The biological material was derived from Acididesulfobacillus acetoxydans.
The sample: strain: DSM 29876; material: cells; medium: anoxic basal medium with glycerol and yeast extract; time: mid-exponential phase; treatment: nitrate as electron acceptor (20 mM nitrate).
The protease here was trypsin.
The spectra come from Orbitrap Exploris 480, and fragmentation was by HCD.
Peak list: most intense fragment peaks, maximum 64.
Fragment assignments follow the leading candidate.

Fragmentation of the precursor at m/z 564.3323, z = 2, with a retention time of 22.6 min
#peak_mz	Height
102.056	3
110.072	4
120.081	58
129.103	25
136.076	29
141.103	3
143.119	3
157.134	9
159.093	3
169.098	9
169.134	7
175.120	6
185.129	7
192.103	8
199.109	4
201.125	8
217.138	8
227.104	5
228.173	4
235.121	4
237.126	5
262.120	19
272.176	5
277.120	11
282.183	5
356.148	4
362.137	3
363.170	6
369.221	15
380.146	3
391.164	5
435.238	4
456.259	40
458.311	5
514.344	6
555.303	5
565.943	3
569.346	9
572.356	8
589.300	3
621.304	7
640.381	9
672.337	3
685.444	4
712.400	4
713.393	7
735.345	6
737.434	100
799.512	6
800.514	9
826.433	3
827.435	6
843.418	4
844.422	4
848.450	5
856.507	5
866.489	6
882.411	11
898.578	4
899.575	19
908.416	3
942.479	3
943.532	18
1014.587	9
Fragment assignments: 175.120 is y1 +R, 458.311 is y4 +GLL, 572.356 is y5 +N, 685.444 is y6 +I, 856.507 is y8 +GN, 943.532 is y9 +S, 1014.587 is y10 +A, 185.129 is b2 +IA, 157.134 is a2
Top hit: IASGNINGLLR
Confidence in the match: high
Modified residues: none
Theoretical neutral mass: 1126.6459 Da
Cleavages seen: 7 of 10
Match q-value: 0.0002
Source protein: Uncharacterized protein (DEACI_0020, A0A8S0XD43)
Protein's organism: Acididesulfobacillus acetoxydans
Stretches of unproven order: G4-N5, G8-L10
Likely co-fragmented peptide: GGFEPALPSPR [z=2] - 262.120 is b3, 272.176 is y2, 391.164 is b4, 456.259 is y4, 569.346 is y5, 640.381 is y6, 672.337 is b7, 737.434 is y7